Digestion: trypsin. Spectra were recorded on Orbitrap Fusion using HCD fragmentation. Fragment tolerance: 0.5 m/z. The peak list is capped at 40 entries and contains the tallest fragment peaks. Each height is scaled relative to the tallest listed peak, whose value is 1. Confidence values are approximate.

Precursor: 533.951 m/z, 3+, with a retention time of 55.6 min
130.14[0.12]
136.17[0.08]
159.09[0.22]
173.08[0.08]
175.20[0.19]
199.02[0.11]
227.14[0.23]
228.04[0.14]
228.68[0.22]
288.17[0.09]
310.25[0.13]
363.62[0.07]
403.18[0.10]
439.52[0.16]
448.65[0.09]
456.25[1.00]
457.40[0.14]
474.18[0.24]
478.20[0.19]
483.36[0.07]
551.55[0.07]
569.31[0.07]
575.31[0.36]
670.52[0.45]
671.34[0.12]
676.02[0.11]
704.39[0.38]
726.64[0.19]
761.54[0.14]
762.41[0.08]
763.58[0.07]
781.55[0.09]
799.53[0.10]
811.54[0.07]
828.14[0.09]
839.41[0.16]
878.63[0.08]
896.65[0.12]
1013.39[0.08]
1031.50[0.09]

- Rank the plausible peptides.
  1. KSDFPEPETLPAIR, probability 0.99

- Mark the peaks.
  y1 175.20, y4++ 228.68, y2 or b5++ 288.17, y8++ 448.65, y4 456.25, y4 M+1 457.40, b4 478.20, y5-H2O 551.55, y5 569.31, b5 575.31, y6 670.52, y6 M+1 671.34, b6 704.39, y7-H2O 781.55, y7 799.53, y8 896.65, b9 1031.50

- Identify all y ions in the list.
  y1, y4, y5, y6, y7 and y8.

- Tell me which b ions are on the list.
  b4, b5, b6 and b9.

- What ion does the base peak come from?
  Ion: y4. m/z: 456.25. Corresponds to the last 4 residues (PAIR), charge 1+.